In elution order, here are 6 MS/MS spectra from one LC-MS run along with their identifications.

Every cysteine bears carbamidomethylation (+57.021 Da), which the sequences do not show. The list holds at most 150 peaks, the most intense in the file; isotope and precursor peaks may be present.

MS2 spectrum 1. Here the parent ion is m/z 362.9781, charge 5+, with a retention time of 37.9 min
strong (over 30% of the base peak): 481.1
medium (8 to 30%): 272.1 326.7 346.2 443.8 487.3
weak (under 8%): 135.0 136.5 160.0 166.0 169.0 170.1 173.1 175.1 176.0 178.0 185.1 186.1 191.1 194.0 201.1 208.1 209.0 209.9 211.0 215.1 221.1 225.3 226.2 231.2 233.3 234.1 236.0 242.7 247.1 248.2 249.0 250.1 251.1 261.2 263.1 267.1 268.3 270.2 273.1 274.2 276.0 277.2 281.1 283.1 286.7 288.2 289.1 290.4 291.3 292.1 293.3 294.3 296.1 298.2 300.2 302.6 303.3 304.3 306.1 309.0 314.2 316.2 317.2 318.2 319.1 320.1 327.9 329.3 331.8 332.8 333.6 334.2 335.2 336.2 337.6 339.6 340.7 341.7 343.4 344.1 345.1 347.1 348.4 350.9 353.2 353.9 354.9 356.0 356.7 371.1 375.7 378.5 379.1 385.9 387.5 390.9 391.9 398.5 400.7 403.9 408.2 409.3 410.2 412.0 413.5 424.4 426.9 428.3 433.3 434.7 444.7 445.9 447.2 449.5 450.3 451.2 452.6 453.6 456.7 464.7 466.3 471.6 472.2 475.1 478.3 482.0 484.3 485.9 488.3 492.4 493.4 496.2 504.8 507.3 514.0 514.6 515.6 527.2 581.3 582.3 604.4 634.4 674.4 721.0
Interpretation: NKTSTTSSM[+15.9949]VASAEQPR
Conf.: 90%
Other contenders: none
Calculated monoisotopic mass: 1809.8527 Da
Explained intensity: 9%
Bonds covered: 3 of 16
Neutral mass: 1809.854 Da
Fragment assignments: y2 = 272.1; b6²⁺ = 317.2; b3 = 344.1

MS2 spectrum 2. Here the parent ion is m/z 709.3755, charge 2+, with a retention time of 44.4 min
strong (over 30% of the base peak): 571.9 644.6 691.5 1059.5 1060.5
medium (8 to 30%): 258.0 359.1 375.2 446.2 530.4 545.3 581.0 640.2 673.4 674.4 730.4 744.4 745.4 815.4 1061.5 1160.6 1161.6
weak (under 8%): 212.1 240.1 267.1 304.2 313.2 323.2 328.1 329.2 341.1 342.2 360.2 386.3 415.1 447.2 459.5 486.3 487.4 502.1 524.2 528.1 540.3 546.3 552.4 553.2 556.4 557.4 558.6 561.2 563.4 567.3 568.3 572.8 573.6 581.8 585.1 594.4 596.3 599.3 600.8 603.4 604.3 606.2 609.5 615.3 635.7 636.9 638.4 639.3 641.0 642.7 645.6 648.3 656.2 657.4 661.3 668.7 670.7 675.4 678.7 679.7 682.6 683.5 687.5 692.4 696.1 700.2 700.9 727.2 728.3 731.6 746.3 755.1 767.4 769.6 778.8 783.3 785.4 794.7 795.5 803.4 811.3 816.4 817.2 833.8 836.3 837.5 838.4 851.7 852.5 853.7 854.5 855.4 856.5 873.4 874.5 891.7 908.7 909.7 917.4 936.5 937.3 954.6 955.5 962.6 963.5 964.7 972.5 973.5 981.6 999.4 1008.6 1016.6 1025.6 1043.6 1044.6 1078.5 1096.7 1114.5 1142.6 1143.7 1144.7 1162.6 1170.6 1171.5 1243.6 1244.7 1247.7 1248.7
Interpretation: K[+42.0106]STPFAAQVAAER
Conf.: 98%
Other contenders: none
Calculated monoisotopic mass: 1416.7361 Da
Explained intensity: 61%
Bonds covered: 12 of 12
Neutral mass: 1416.736 Da
Fragment assignments: b2-H2O = 240.1; b2 = 258.0; y2 = 304.2; b3-H2O = 341.1; b3 = 359.1; b3 13C = 360.2; y3 = 375.2; y4 = 446.2; y4 13C = 447.2; y10²⁺ = 530.4; y5 = 545.3; y5 13C = 546.3; y11-H2O²⁺ = 571.9; y11²⁺ = 581.0; b5 = 603.4; b5 13C = 604.3; y6 = 673.4; y7 = 744.4; y8 = 815.4; y8 13C = 816.4; b8-H2O = 855.4; b8 = 873.4; b8 13C = 874.5; y9 = 962.6; b9 = 972.5; b9 13C = 973.5; b10 = 1043.6; b10 13C = 1044.6; y10 = 1059.5; y10 13C = 1060.5; b11 = 1114.5; y11-H2O = 1142.6; y11-H2O 13C = 1143.7; y11 = 1160.6; y11 13C = 1161.6; b12 = 1243.6; b12 13C = 1244.7; y12 = 1247.7; y12 13C = 1248.7

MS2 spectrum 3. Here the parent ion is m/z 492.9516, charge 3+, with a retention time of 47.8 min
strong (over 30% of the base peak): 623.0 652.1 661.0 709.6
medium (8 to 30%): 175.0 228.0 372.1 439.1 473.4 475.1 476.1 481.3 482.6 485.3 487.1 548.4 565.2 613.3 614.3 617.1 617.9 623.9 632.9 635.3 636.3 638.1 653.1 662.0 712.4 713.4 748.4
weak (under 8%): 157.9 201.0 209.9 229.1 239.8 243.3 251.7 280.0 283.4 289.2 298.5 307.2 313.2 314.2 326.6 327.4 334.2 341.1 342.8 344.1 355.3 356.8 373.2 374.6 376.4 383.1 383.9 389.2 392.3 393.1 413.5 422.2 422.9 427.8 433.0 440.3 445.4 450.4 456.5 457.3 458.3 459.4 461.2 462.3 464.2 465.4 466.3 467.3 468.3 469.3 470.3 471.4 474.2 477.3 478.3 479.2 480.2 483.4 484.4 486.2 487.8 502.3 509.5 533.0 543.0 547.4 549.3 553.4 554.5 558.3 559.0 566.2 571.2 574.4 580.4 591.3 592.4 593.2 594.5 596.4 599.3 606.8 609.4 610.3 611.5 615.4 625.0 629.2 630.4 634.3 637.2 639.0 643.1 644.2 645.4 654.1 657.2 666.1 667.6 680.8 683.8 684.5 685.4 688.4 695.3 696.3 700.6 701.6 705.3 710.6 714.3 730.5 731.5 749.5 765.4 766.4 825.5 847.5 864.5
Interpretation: RSGAIQVLSSFRR
Conf.: 99%
Other contenders: none
Calculated monoisotopic mass: 1475.8321 Da
Explained intensity: 34%
Bonds covered: 8 of 12
Neutral mass: 1475.833 Da
Fragment assignments: y1 = 175.0; b4 = 372.1; b4 13C = 373.2; b5 = 485.3; b5 13C = 486.2; precursor-H2O³⁺ = 487.1; y4 = 565.2; y4 13C = 566.2; b6 = 613.3; b6 13C = 614.3; y5-NH3 = 635.3; y5-NH3 13C = 636.3; b12²⁺ or y5 = 652.1; y12²⁺ = 661.0; b7 = 712.4; b7 13C = 713.4; y6 = 765.4; y6 13C = 766.4; b8 = 825.5

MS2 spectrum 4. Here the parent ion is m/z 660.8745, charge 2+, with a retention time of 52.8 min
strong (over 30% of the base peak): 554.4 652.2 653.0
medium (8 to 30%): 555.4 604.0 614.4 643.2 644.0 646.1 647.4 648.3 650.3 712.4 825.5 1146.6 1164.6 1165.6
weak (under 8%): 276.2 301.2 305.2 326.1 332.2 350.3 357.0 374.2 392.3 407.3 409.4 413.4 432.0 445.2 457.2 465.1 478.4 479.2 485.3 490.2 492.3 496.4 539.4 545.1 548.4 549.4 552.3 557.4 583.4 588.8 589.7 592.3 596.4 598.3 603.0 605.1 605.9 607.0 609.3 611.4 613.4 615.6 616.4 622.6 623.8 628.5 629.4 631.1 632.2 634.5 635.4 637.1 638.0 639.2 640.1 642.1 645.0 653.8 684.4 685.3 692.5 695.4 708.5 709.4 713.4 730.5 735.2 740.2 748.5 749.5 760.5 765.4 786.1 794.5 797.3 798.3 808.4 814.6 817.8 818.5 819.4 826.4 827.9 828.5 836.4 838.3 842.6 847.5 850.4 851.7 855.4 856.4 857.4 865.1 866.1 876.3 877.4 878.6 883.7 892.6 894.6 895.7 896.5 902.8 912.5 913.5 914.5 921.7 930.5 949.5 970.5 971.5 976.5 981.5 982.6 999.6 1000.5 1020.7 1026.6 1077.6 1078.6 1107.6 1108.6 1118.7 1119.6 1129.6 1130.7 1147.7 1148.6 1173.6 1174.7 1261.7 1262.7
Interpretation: RSGAIQVLSSFR
Conf.: 99%
Other contenders: none
Calculated monoisotopic mass: 1319.7310 Da
Explained intensity: 31%
Bonds covered: 10 of 11
Neutral mass: 1319.734 Da
Fragment assignments: y2-NH3 = 305.2; y4-NH3 = 479.2; b5 = 485.3; y5 = 609.3; b6 = 613.4; precursor-H2O²⁺ = 652.2; b7-NH3 = 695.4; y6 = 708.5; y6 13C = 709.4; b7 = 712.4; b7 13C = 713.4; b8-NH3 = 808.4; b8 = 825.5; b8 13C = 826.4; y7 = 836.4; b9-H2O = 894.6; b9-H2O 13C = 895.7; b9 = 912.5; b9 13C = 913.5; y8 = 949.5; b10-NH3 = 982.6; b10 = 999.6; y10 = 1077.6; y10 13C = 1078.6; b11 = 1146.6; b11 13C = 1147.7; y11 = 1164.6; y11 13C = 1165.6

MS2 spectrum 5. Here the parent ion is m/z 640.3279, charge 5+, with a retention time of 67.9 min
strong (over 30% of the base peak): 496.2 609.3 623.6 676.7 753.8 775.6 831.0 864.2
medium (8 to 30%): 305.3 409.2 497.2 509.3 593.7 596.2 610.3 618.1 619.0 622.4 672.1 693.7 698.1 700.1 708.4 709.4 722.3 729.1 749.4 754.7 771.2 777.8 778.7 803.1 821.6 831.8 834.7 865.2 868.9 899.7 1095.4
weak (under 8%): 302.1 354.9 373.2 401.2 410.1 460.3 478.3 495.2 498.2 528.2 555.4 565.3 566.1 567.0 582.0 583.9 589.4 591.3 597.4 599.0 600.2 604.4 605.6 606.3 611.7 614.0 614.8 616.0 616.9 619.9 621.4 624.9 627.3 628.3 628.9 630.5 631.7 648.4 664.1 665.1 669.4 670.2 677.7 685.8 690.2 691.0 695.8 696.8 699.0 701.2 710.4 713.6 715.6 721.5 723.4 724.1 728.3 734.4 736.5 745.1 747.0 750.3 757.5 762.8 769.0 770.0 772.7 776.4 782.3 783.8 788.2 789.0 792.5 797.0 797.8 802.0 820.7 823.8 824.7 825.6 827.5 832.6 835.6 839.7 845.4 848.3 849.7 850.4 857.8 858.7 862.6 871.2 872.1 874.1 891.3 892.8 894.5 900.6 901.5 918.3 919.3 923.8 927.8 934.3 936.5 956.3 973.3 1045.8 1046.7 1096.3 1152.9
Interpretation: VSDVDEFGSVEAQEEKKRSGAIQVLSSFR
Conf.: 90%
Other contenders: none
Calculated monoisotopic mass: 3196.6000 Da
Explained intensity: 29%
Bonds covered: 6 of 28
Neutral mass: 3196.603 Da
Fragment assignments: b3 = 302.1; b4 = 401.2; y3 = 409.2; y4 = 496.2; y4 13C = 497.2; y5 = 609.3; y5 13C = 610.3; y6 = 708.4; y6 13C = 709.4; b23³⁺ = 831.0; b24³⁺ = 864.2

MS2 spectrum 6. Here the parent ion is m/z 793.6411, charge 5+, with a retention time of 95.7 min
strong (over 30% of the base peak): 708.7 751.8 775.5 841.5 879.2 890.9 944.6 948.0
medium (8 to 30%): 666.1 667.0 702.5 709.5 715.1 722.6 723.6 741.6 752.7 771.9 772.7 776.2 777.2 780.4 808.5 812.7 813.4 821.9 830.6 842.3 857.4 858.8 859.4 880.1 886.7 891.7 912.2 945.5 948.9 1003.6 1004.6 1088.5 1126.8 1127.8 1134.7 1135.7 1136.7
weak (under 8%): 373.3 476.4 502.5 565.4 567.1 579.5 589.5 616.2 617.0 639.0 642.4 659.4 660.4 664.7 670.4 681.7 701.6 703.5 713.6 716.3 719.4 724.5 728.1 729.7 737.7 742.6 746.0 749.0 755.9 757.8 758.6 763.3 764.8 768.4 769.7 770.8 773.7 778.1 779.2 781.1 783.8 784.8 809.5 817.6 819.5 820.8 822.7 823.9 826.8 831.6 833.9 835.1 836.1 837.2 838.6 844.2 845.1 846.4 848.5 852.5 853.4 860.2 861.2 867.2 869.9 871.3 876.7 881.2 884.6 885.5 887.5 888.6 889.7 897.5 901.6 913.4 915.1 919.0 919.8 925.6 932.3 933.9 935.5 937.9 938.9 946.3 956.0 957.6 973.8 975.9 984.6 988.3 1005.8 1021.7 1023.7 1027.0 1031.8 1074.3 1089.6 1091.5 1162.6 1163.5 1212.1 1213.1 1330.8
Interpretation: HGPLALIDADMPVIVVAPNNELLEKLKSNIEEVRAR
Conf.: 90%
Other contenders: none
Calculated monoisotopic mass: 3963.1616 Da
Explained intensity: 38%
Bonds covered: 9 of 35
Neutral mass: 3963.169 Da
Fragment assignments: b13²⁺ = 666.1; b7 = 702.5; b7 13C = 703.5; b14²⁺ = 722.6; y19³⁺ = 751.8; b15²⁺ = 771.9; y20³⁺ = 775.5; y21³⁺ = 808.5; y22³⁺ = 841.5; y23³⁺ = 879.2; y24³⁺ = 912.2; y25³⁺ = 944.6; b10 = 1003.6; b10 13C = 1004.6; y29³⁺ = 1088.5; y19²⁺ = 1126.8; b11 = 1134.7; b11 13C = 1135.7; b13 = 1330.8

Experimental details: The proteins had been digested by trypsin. Which instrument and fragmentation? LTQ Orbitrap Elite and CID. Expect fragment mass errors of up to 0.5 m/z.